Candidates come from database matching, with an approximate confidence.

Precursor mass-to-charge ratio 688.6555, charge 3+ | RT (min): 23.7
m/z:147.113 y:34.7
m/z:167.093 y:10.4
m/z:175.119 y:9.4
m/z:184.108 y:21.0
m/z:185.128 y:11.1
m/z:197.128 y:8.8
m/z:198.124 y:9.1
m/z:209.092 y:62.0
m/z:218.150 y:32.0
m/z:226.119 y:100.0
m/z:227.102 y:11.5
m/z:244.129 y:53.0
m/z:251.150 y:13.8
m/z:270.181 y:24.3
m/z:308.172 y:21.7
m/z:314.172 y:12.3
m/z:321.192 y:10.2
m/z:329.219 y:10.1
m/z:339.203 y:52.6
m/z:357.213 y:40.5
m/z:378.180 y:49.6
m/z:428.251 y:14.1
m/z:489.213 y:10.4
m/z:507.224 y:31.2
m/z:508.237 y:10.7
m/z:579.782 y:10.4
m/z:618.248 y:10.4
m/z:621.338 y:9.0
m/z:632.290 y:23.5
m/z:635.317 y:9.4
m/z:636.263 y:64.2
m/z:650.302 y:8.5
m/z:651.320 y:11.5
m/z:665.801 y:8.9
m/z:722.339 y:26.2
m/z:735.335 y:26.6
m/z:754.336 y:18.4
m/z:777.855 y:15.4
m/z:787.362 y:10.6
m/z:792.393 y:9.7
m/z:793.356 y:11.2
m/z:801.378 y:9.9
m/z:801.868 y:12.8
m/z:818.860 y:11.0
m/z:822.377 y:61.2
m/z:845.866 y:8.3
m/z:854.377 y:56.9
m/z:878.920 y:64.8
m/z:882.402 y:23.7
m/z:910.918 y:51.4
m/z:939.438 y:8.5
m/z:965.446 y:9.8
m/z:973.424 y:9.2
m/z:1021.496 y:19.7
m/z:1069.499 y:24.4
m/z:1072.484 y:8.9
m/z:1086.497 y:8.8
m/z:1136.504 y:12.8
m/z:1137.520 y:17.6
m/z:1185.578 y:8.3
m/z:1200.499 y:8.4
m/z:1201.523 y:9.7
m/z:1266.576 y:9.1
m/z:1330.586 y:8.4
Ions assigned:
- 147.113: y1
- 218.150: y2
- 378.180: y3
- 507.224: y4
- 636.263: y5
- 735.335: y6
- 882.402: y7
- 1200.499: y10
- 754.336: y12(2+)
- 818.860: y13(2+)
- 854.377: y14(2+)
- 910.918: y15(2+)
- 244.129: b2
- 357.213: b3
- 428.251: b4
- 489.213: y4-18
- 965.446: y8-64
- 1136.504: y10-64
- 1330.586: y11-64
- 722.339: y12-64(2+)
- 822.377: y14-64(2+)
- 845.866: y14-17(2+)
- 878.920: y15-64(2+)
- 226.119: b2-18
- 227.102: b2-17
- 339.203: b3-18
- 329.219: a3
- 185.128: int. LA
- 308.172: int. LH(+57.02)
- 314.172: int. LAE
Matches:
1. DKLAELH(+57.02)GNM(+15.99)FVEEC(+57.02)AK (0.70)
Neutral mass: 2062.945 Da

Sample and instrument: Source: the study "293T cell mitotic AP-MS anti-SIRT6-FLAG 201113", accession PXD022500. The biological material was derived from Homo sapiens. Experimental condition: strain: HEK293T; material: cells; treatment: paclitaxel (mitotic arrest); time: mitosis; medium: DMEM with 10% fetal bovine serum; extract: anti-FLAG immunoprecipitation, in-gel digest. Proteins were digested with trypsin. Fragment spectra were generated by HCD and measured on Q Exactive HF.